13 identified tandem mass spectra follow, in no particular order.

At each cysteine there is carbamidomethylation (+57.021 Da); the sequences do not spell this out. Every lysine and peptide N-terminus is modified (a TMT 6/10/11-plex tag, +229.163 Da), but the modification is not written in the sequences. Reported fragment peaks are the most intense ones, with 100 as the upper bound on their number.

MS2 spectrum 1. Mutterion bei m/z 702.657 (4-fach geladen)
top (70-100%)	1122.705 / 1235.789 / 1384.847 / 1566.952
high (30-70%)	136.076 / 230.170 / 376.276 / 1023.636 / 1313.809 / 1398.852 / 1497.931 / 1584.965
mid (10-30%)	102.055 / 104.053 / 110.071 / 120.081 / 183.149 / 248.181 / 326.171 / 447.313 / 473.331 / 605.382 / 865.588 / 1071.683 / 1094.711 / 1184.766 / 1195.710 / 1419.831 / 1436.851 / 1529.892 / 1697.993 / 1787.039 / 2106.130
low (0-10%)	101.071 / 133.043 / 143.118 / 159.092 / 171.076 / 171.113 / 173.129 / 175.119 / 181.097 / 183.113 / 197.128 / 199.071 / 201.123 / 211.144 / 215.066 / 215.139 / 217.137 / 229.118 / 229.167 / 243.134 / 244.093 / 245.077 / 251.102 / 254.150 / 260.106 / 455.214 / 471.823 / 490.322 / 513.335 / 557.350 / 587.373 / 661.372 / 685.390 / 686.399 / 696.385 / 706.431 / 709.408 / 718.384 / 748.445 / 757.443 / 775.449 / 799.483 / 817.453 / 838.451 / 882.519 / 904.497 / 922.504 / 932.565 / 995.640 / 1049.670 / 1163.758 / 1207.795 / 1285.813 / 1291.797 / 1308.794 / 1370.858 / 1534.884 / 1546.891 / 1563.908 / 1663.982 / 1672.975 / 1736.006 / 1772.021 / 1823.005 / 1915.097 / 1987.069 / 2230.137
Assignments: {"376.28": "y1", "447.31": "y2", "605.38": "y4", "706.43": "y5", "922.50": "y7", "471.82": "b4^2", "1071.68": "b5", "1184.77": "b6", "1313.81": "b7", "1384.85": "b8", "1497.93": "b9", "1584.97": "b10", "1787.04": "b12", "587.37": "y4-H2O", "775.45": "y6-H2O", "904.50": "y7-H2O", "1566.95": "b10-H2O", "1697.99": "b11-H2O", "1285.81": "a7", "102.06": "imm(E)", "104.05": "imm(M)", "230.17": "whole tag"}
Sequence: KELLELEALSMAVESTGTAK [99%]
Modified residues: only the fixed ones
Neutral mass: 2806.599 Da

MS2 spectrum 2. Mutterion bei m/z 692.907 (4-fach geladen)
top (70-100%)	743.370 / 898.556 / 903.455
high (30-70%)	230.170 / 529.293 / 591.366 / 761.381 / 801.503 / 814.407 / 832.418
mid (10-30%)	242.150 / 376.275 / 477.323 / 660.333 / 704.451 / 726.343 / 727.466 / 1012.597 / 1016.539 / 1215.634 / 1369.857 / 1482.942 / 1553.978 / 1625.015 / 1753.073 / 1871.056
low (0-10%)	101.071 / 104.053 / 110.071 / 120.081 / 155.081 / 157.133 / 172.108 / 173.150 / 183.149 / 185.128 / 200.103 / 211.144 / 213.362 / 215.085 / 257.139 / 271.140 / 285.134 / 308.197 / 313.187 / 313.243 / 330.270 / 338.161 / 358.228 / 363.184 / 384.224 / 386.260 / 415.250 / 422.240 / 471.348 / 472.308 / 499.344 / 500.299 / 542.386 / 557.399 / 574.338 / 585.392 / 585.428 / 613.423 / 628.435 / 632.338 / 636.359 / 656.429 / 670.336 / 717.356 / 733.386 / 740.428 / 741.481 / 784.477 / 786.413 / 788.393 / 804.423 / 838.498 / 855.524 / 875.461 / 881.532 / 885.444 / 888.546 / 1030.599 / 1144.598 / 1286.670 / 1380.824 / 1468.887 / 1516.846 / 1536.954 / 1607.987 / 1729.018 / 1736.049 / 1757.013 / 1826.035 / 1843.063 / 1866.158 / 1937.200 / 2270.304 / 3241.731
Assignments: {"376.28": "y1", "477.32": "y2", "591.37": "y3", "704.45": "y4", "801.50": "y5", "898.56": "y6", "1012.60": "y7", "1369.86": "y8", "1482.94": "y9", "1553.98": "y10", "1625.02": "y11", "1753.07": "y12", "1866.16": "y13", "1937.20": "y14", "358.23": "b1", "415.25": "b2", "529.29": "b3", "660.33": "b4", "761.38": "b5", "832.42": "b6", "903.46": "b7", "1016.54": "b8", "1144.60": "b9", "1215.63": "b10", "1286.67": "b11", "1757.01": "b13", "1871.06": "b14", "574.34": "y3-NH3", "784.48": "y5-NH3", "881.53": "y6-NH3", "1536.95": "y10-NH3", "1607.99": "y11-NH3", "1736.05": "y12-NH3", "743.37": "b5-H2O", "814.41": "b6-H2O", "885.44": "b7-H2O", "632.34": "a4", "733.39": "a5", "804.42": "a6", "875.46": "a7", "1729.02": "a13", "1843.06": "a14", "157.13": "internal-AL-CO", "172.11": "internal-QA-CO", "183.15": "internal-PI-CO", "185.13": "internal-AL", "200.10": "internal-QA", "211.14": "internal-PI", "242.15": "internal-LQ", "271.14": "internal-QAA", "308.20": "internal-PPI", "313.19": "internal-ALQ", "384.22": "internal-AALQ", "422.24": "internal-NPPI", "471.35": "internal-LK", "472.31": "internal-KN", "542.39": "internal-ALK", "585.39": "internal-LKN", "613.42": "internal-AALK", "656.43": "internal-ALKN", "101.07": "imm(Q)", "104.05": "imm(M)", "230.17": "whole tag"}
Sequence: QGNMTAALQAALKNPPINTK [99%]
Modified residues: only the fixed ones
Neutral mass: 2767.599 Da

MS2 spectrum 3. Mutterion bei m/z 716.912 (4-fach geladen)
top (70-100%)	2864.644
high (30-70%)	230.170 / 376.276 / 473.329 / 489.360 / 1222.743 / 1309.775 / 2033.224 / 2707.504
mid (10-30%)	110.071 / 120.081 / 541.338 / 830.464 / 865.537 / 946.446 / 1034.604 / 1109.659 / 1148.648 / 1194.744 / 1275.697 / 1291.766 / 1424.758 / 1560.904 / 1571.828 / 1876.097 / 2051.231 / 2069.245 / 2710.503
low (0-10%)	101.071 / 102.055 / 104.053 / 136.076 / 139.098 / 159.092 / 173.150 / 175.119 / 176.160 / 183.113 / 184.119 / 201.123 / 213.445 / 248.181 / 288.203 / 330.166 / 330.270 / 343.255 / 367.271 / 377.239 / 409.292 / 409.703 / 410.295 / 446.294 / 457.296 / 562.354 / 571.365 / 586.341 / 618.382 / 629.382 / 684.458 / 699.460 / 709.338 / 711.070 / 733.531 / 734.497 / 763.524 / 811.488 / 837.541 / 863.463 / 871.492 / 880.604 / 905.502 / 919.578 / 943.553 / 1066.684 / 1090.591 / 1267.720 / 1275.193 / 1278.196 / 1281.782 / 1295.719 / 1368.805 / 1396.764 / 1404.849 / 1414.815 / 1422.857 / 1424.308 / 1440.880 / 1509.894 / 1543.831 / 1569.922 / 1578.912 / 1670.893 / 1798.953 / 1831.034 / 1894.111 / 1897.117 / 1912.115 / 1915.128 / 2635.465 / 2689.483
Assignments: {"376.28": "y1", "733.53": "y2", "367.27": "y2^2", "880.60": "y3", "1066.68": "y4", "1194.74": "y5", "1440.88": "y7", "1569.92": "y8", "1831.03": "y10", "919.58": "b4", "1034.60": "b5", "1148.65": "b6", "1295.72": "b7", "1424.76": "b8", "1571.83": "b9", "1670.89": "b10", "1798.95": "b11", "830.46": "b14^3", "763.52": "a3", "1267.72": "a7", "1396.76": "a8", "1543.83": "a9", "2864.64": "prec", "101.07": "imm(Q)", "102.06": "imm(E)", "120.08": "imm(F)", "159.09": "imm(W)", "230.17": "whole tag"}
Sequence: GKFQDNFEFVQWFKK [99%]
Modified residues: only the fixed ones
Neutral mass: 2863.619 Da

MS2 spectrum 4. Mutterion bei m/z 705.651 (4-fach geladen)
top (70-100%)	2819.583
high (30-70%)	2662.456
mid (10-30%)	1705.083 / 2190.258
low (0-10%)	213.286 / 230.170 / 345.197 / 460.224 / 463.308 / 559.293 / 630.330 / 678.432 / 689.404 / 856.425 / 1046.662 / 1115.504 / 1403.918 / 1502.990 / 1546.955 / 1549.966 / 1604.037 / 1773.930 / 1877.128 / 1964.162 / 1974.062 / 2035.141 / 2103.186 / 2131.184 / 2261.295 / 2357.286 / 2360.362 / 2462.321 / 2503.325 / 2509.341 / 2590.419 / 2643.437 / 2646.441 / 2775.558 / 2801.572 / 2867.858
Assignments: {"463.31": "y2", "689.40": "y4", "1046.66": "y5", "1403.92": "y6", "1502.99": "y7", "1604.04": "y8", "1705.08": "y9", "1877.13": "y11", "1964.16": "y12", "2190.26": "y14", "2261.30": "y15", "2360.36": "y16", "345.20": "b1", "460.22": "b2", "559.29": "b3", "630.33": "b4", "856.43": "b6", "1115.50": "b9", "1773.93": "b13", "2131.18": "b14", "2357.29": "b16", "2103.19": "a14", "2819.58": "prec", "230.17": "whole tag"}
Sequence: DDVAPESGDTTVKKPESK [99%]
Modified residues: only the fixed ones
Neutral mass: 2818.575 Da

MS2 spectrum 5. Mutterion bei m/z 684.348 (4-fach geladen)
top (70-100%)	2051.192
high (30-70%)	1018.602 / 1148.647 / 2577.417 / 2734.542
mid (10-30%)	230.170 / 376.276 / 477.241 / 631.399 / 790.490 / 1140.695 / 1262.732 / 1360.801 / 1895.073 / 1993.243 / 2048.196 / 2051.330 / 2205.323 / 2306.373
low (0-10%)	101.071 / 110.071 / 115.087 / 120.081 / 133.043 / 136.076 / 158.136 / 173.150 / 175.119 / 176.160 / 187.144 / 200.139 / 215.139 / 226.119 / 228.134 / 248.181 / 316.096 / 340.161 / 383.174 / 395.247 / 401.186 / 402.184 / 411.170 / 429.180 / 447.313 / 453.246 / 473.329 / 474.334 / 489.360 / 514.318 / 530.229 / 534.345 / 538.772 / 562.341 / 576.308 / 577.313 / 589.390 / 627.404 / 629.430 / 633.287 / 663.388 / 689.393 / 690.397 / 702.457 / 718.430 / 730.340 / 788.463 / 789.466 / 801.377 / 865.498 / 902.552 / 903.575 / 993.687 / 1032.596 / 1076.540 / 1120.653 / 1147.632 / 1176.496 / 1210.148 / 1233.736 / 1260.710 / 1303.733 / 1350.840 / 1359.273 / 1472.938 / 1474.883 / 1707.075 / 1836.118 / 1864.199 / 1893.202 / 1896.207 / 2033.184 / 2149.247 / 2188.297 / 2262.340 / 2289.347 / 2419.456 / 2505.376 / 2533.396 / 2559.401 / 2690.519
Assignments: {"376.28": "y1", "447.31": "y2", "534.35": "y3", "631.40": "y4", "718.43": "y5", "865.50": "y6", "633.29": "b3", "730.34": "b4", "801.38": "b5", "1176.50": "b8", "101.07": "imm(Q)", "120.08": "imm(F)", "133.04": "imm(C(cam))", "230.17": "whole tag"}
Sequence: ENCPACSQLPQNIQFSPSAK [90%]
Modified residues: only the fixed ones
Neutral mass: 2733.363 Da

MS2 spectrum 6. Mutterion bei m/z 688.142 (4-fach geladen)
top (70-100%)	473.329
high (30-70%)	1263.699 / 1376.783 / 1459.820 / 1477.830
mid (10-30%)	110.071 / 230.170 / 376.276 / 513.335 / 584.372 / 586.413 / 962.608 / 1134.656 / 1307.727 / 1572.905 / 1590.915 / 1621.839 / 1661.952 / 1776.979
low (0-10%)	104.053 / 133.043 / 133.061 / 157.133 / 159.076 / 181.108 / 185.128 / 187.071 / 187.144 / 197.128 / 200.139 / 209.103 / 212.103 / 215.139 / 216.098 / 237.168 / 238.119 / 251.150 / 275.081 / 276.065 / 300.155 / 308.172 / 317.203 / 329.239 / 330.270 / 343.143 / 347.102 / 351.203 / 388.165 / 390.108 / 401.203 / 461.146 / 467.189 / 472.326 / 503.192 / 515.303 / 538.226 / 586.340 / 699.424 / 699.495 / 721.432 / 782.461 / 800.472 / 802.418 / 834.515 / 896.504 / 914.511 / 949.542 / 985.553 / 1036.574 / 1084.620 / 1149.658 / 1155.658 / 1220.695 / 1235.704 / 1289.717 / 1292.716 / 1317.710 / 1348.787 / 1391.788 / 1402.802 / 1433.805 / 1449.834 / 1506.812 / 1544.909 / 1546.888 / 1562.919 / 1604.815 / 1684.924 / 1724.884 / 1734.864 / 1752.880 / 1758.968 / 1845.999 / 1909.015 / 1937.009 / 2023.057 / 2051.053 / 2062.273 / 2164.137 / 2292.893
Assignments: {"376.28": "y1", "473.33": "y2", "237.17": "y2^2", "586.41": "y3", "699.50": "y4", "962.61": "b4", "1134.66": "b6", "1263.70": "b7", "1376.78": "b8", "1477.83": "b9", "1590.92": "b10", "1661.95": "b11", "1776.98": "b12", "1937.01": "b13", "2051.05": "b14", "2164.14": "b15", "1459.82": "b9-H2O", "1572.91": "b10-H2O", "1758.97": "b12-H2O", "1235.70": "a7", "1348.79": "a8", "1449.83": "a9", "1562.92": "a10", "1909.02": "a13", "2023.06": "a14", "157.13": "internal-LA-CO", "159.08": "internal-AD-CO", "185.13": "internal-LA", "187.07": "internal-AD", "187.14": "internal-LT-CO", "197.13": "internal-LT-H2O", "215.14": "internal-LT", "275.08": "internal-CN", "276.07": "internal-DC", "300.16": "internal-LAD", "347.10": "internal-ADC", "388.17": "internal-CNL", "390.11": "internal-DCN", "401.20": "internal-TLAD", "461.15": "internal-ADCN", "503.19": "internal-DCNL", "133.04": "imm(C(cam))", "230.17": "whole tag"}
Sequence: KFLDGDELTLADCNLLPK [99%]
Modified residues: only the fixed ones
Neutral mass: 2748.539 Da

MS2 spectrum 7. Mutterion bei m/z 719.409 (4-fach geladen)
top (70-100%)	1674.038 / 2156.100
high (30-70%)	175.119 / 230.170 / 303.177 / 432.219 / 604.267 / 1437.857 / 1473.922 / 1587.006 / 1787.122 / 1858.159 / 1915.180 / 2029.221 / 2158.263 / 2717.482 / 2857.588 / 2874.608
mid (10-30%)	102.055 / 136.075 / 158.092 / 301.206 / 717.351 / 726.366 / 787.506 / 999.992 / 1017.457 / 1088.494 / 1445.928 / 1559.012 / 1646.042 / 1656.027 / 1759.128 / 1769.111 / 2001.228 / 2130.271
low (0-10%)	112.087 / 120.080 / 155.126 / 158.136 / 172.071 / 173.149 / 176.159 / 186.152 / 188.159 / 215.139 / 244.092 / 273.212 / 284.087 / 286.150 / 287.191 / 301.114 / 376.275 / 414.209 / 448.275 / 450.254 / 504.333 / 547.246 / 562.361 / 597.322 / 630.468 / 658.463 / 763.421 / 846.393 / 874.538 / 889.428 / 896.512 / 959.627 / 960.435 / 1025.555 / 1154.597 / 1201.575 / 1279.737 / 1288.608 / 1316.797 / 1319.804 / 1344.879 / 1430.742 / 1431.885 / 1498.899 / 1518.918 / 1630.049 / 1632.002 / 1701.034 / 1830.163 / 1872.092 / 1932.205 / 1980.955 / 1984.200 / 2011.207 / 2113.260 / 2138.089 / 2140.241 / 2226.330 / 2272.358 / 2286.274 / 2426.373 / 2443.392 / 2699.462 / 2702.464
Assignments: {"175.12": "y1", "303.18": "y3", "432.22": "y4", "547.25": "y5", "604.27": "y6", "717.35": "y7", "846.39": "y8", "960.44": "y9", "1017.46": "y10", "1088.49": "y11", "1201.58": "y12", "1288.61": "y13", "301.21": "b1", "658.46": "b2", "787.51": "b3", "874.54": "b4", "1344.88": "b6", "1473.92": "b7", "1587.01": "b8", "1674.04": "b9", "1787.12": "b10", "1858.16": "b11", "1915.18": "b12", "2029.22": "b13", "2158.26": "b14", "2443.39": "b17", "158.09": "y1-NH3", "286.15": "y3-NH3", "414.21": "y4-H2O", "1656.03": "b9-H2O", "1769.11": "b10-H2O", "2011.21": "b13-H2O", "2140.24": "b14-H2O", "2426.37": "b17-NH3", "273.21": "a1", "630.47": "a2", "1445.93": "a7", "1559.01": "a8", "1646.04": "a9", "1759.13": "a10", "1830.16": "a11", "2001.23": "a13", "2130.27": "a14", "2874.61": "prec", "172.07": "internal-GN", "244.09": "internal-NE", "301.11": "internal-GNE", "102.06": "imm(E)", "112.09": "imm(R-NH3)", "230.17": "whole tag"}
Sequence: AKESLKELSLAGNELGDEGAR [99%]
Modified residues: only the fixed ones
Neutral mass: 2873.607 Da

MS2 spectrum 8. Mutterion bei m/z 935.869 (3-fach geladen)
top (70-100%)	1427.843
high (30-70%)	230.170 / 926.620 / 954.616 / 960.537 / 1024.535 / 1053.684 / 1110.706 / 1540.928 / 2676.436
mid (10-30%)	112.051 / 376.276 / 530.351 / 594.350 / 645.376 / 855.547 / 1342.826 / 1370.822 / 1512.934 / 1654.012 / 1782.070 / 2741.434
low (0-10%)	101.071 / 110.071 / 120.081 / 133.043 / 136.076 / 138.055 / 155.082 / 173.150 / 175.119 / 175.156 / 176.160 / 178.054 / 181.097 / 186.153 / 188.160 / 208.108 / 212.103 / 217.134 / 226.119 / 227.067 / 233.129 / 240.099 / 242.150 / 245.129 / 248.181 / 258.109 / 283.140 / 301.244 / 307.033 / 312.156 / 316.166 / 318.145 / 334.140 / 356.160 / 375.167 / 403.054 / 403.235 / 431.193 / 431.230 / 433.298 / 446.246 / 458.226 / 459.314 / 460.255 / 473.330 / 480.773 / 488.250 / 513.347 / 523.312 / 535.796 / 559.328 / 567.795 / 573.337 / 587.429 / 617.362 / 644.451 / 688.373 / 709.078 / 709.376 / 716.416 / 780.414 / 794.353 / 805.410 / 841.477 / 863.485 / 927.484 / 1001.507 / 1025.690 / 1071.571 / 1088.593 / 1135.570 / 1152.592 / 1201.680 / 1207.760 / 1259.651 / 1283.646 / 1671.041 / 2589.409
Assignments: {"376.28": "y1", "523.31": "y2", "594.35": "y3", "709.38": "y4", "780.41": "y5", "927.48": "y6", "1024.54": "y7", "1152.59": "y8", "587.43": "b1", "644.45": "b2", "855.55": "b4", "954.62": "b5", "1053.68": "b6", "1110.71": "b7", "1207.76": "b8", "1370.82": "b9", "1427.84": "b10", "1540.93": "b11", "1654.01": "b12", "1782.07": "b13", "459.31": "y2-CH4SO", "530.35": "y3-CH4SO", "645.38": "y4-CH4SO", "716.42": "y5-CH4SO", "863.49": "y6-CH4SO", "960.54": "y7-CH4SO", "1088.59": "y8-CH4SO", "1135.57": "y8-NH3", "567.80": "y8-H2O^2", "1201.68": "y9-CH4SO", "926.62": "a5", "1025.69": "a6", "1342.83": "a9", "1512.93": "a11", "155.08": "internal-GP", "212.10": "internal-PN", "217.13": "internal-PF-CO", "226.12": "internal-QP", "242.15": "internal-LQ", "245.13": "internal-PF", "258.11": "internal-ADA", "316.17": "internal-PFA", "318.15": "internal-GPY", "334.14": "internal-FAD", "375.17": "internal-GPYG", "431.19": "internal-PFAD", "431.23": "internal-PYGL", "101.07": "imm(Q)", "120.08": "imm(F)", "136.08": "imm(Y)", "230.17": "whole tag"}
Sequence: KGPNVVGPYGLLQPFADAM(ox)K [99%]
Modified residues: oxidation on M19
Neutral mass: 2804.585 Da

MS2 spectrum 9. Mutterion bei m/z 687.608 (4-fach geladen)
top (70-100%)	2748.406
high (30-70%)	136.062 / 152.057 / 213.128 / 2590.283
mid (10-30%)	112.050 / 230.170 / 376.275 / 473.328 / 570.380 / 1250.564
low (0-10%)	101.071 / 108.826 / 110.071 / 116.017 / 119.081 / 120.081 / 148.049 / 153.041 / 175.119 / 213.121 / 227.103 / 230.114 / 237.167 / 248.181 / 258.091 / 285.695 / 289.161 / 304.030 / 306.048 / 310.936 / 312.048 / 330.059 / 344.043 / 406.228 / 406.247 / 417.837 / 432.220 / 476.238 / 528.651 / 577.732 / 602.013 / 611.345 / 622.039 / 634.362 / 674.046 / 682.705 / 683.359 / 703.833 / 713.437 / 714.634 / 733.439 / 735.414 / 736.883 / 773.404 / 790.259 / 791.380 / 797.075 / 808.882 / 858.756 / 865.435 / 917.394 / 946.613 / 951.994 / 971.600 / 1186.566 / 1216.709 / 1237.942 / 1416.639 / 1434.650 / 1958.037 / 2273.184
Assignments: {"376.28": "y1", "473.33": "y2", "237.17": "y2^2", "570.38": "y3", "285.70": "y3^2", "1250.56": "b9", "1434.65": "b11", "1186.57": "b20^2", "1416.64": "b11-H2O", "808.88": "b13-H2O^2", "101.07": "imm(Q)", "110.07": "imm(H)", "120.08": "imm(F)", "230.17": "whole tag"}
Sequence: M(ox)ETTHSFGNPSISVSTQQPPK [90%]
Modified residues: oxidation on M1
Neutral mass: 2746.403 Da

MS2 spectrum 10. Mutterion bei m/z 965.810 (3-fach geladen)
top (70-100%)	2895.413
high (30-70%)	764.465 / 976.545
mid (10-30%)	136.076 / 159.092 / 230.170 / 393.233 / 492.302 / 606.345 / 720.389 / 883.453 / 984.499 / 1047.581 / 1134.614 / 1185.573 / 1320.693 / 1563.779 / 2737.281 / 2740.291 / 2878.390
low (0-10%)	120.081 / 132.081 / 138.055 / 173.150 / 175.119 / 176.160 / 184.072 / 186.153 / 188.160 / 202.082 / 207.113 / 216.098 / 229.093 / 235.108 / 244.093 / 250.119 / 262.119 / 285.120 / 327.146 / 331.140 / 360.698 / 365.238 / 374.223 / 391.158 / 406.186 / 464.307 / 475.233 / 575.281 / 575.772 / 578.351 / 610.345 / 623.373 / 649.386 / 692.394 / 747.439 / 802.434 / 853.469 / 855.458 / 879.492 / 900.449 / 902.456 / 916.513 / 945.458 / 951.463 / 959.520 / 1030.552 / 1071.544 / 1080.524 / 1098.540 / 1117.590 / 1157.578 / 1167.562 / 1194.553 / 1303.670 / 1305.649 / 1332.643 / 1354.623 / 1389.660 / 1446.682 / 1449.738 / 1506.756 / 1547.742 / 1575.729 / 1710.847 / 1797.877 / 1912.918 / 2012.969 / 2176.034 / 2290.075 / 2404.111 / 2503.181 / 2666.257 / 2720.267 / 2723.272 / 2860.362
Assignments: {"175.12": "y1", "764.47": "y4", "879.49": "y5", "976.55": "y6", "1047.58": "y7", "1134.61": "y8", "1320.69": "y9", "1449.74": "y10", "1506.76": "y11", "1563.78": "y12", "1710.85": "y13", "1797.88": "y14", "2012.97": "y16", "2176.03": "y17", "2290.08": "y18", "2404.11": "y19", "2503.18": "y20", "393.23": "b1", "492.30": "b2", "606.35": "b3", "720.39": "b4", "883.45": "b5", "984.50": "b6", "1098.54": "b7", "1185.57": "b8", "1332.64": "b9", "1389.66": "b10", "1446.68": "b11", "1575.73": "b12", "747.44": "y4-NH3", "374.22": "y4-NH3^2", "959.52": "y6-NH3", "1030.55": "y7-NH3", "1117.59": "y8-NH3", "1303.67": "y9-NH3", "1080.52": "b7-H2O", "1167.56": "b8-H2O", "365.24": "a1", "464.31": "a2", "578.35": "a3", "692.39": "a4", "855.46": "a5", "1157.58": "a8", "1547.74": "a12", "2895.41": "prec", "184.07": "internal-NS-H2O", "202.08": "internal-NS", "207.11": "internal-SF-CO", "216.10": "internal-TN", "229.09": "internal-NN", "235.11": "internal-SF", "244.09": "internal-GGE", "262.12": "internal-FGG", "391.16": "internal-FGGE", "802.43": "internal-PDTMK", "120.08": "imm(F)", "136.08": "imm(Y)", "159.09": "imm(W)", "230.17": "whole tag"}
Sequence: YVNNYTNSFGGEWSAPDTMKR [99%]
Modified residues: only the fixed ones
Neutral mass: 2894.408 Da

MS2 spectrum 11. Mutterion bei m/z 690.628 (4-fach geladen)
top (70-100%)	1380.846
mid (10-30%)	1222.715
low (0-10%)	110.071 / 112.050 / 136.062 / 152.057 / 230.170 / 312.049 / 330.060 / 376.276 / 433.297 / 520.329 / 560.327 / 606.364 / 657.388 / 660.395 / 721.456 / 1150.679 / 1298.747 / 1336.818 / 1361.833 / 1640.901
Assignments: {"376.28": "y1", "433.30": "y2", "520.33": "y3", "657.39": "y4", "606.36": "b7^2", "1298.75": "b8", "1640.90": "b11", "110.07": "imm(H)", "230.17": "whole tag"}
Sequence: TLKGHTDSVQDISFDHSGK [90%]
Modified residues: only the fixed ones
Neutral mass: 2758.483 Da

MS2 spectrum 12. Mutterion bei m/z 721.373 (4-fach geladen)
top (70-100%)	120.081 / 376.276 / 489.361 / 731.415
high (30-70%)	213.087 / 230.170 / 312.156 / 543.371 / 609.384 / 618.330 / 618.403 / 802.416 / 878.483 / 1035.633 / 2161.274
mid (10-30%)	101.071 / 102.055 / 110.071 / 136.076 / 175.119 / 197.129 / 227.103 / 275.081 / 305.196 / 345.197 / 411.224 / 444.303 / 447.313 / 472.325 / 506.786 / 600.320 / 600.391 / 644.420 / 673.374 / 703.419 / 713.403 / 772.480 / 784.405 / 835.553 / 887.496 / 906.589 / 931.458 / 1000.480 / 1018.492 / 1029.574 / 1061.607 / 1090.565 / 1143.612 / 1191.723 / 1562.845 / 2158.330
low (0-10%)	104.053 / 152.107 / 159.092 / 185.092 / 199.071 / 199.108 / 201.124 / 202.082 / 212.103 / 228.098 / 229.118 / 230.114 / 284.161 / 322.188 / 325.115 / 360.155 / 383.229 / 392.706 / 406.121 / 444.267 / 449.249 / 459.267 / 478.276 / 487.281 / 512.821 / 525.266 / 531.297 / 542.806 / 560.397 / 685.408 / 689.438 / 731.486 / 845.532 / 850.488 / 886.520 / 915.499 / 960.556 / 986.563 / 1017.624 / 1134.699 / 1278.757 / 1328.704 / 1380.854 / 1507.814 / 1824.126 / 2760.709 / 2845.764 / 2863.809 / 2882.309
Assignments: {"376.28": "y1", "489.36": "y2", "618.40": "y3", "731.49": "y4", "845.53": "y5", "960.56": "y6", "1061.61": "y7", "345.20": "b1", "444.27": "b2", "531.30": "b3", "618.33": "b4", "731.42": "b5", "878.48": "b6", "1090.57": "b8", "600.39": "y3-H2O", "600.32": "b4-H2O", "713.40": "b5-H2O", "703.42": "a5", "850.49": "a6", "312.16": "internal-PDV", "360.16": "internal-FPD", "406.12": "internal-NCM", "411.22": "internal-PDVV", "525.27": "internal-PDVVN", "101.07": "imm(Q)", "102.06": "imm(E)", "104.05": "imm(M)", "120.08": "imm(F)", "230.17": "whole tag"}
Sequence: DVSSLFPDVVNCMQTDNLELK [99%]
Modified residues: only the fixed ones
Neutral mass: 2881.463 Da

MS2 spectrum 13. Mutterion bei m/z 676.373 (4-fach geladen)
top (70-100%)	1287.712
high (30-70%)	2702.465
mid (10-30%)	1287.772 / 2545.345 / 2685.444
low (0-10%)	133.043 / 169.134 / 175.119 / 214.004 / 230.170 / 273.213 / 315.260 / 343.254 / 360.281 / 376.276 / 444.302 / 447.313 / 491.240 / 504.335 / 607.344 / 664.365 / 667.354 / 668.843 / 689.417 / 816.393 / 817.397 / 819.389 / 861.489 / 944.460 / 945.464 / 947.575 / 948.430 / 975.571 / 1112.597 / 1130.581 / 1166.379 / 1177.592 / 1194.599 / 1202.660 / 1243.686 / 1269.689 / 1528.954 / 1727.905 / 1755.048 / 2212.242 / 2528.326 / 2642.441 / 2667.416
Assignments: {"175.12": "y1", "491.24": "y4", "819.39": "y7", "948.43": "y8", "1727.91": "y13", "975.57": "b4", "1528.95": "b7", "1755.05": "b9", "2212.24": "b13", "947.58": "a4", "2702.47": "prec", "230.17": "whole tag"}
Sequence: MKQEPVKPEEGRDMANR [90%]
Modified residues: only the fixed ones
Neutral mass: 2701.463 Da

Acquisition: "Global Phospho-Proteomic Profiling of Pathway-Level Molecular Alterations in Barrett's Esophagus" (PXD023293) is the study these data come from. Derived from Homo sapiens. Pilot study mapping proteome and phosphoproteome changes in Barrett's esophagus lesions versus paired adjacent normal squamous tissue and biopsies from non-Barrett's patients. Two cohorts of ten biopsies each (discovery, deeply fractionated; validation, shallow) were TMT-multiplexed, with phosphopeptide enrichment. Biopsies lysed in 8 M urea, homogenized, reduced/alkylated, trypsin digested, TMT-11plex labelled and pooled; offline reverse-phase fractionation (discovery cohort); TiO2 phosphopeptide enrichment; Easy nLC 1200 nanoflow LC on Q Exactive HF-X, HCD; MaxQuant search. The sample was digested using trypsin. Spectra were acquired on Q Exactive HF-X. These are deconvoluted peaks, so an ion of higher charge, the precursor included, can appear at its 1+ m/z.